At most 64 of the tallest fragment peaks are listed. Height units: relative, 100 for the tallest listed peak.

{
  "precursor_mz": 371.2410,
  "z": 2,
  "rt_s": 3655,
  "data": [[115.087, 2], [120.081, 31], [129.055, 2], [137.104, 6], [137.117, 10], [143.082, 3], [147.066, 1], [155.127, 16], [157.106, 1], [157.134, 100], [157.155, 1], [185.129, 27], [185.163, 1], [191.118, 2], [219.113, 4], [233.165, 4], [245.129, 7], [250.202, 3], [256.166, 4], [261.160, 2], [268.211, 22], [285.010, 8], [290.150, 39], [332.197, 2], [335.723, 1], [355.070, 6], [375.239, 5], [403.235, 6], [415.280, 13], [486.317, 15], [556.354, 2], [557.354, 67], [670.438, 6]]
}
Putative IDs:
1. ALAAFLK(+8.01): 0.99
Mods: a heavy SILAC label on K7 | Mass error: -0.2 ppm | Intensity explained: 90% | Backbone bonds with an ion: 6 of 6 | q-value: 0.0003 | Protein: Small ribosomal subunit protein eS19 (RPS19, P39019) | Location: 17-23 | Precursor neutral mass: 740.467 Da | Residues whose order the peaks leave open: none
Ion assignments: 155.127 is y_1, 268.211 is y_2, 415.280 is y_3, 486.317 is y_4, 557.354 is y_5, 670.438 is y_6, 335.723 is y_6^2, 185.129 is b_2, 256.166 is b_3, 137.117 is y_1-18, 250.202 is y_2-18, 157.134 is a_2, 115.087 is int. AA-28, 143.082 is int. AA, 191.118 is int. AF-28, 219.113 is int. AF, 233.165 is int. FL-28, 261.160 is int. FL, 290.150 is int. AAF, 332.197 is int. AFL, 403.235 is int. LAAF, 120.081 is imm F

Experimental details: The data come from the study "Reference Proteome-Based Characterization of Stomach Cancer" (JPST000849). Derived from Homo sapiens. Sample conditions: strain: SNU-1; material: cells; health: stomach cancer; fraction: fraction 7. The digest was prepared with trypsin. Fragmentation was carried out by HCD, with Q Exactive as the instrument.